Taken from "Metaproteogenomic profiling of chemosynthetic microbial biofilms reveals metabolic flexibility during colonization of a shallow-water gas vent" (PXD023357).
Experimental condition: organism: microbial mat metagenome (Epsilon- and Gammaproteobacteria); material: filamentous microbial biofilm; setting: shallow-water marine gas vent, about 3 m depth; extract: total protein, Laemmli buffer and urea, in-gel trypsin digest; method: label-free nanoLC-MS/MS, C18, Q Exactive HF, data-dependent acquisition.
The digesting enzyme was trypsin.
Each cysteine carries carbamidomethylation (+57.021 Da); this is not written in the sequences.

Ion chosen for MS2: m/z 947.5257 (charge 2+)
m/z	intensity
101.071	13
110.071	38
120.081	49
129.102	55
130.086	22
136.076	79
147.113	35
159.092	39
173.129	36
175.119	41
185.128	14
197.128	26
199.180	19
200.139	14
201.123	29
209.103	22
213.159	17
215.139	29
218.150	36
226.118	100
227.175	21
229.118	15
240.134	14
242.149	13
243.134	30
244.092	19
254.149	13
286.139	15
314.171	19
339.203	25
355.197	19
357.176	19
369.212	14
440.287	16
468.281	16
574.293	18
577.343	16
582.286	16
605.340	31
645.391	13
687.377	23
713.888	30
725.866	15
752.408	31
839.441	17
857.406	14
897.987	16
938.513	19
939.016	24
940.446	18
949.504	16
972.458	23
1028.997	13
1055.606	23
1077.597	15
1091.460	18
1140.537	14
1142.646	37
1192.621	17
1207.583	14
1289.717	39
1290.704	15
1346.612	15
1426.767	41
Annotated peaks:
immonium H	110.071
immonium F	120.081
y1-H2O	129.102
y1-NH3	130.086
y1	147.113
b2	197.128
y2-H2O	200.139
y2-NH3	201.123
y2	218.150
int(EAL)	314.171
b4	355.197
int(PSAI)	369.212
a5	440.287
b5	468.281
a6	577.343
b6	605.340
y7	645.391
y14++	713.888
b15++	725.866
b7	752.408
b8	839.441
y18++	897.987
parent-H2O++	938.513
parent-NH3++	939.016
y11	1055.606
y12	1142.646
y13	1289.717
y14	1426.767
Best hit: VPSAIHFSPEALSGGLLAK, near certain
PTMs: none
Formula: C87H140N22O25
Calculated monoisotopic mass: 1893.0360 Da
Mass error: +0.4 ppm
Bond coverage: 11 of 18
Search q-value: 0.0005
Residues the ladder does not order: S3-A4, P9-L12, S13-G15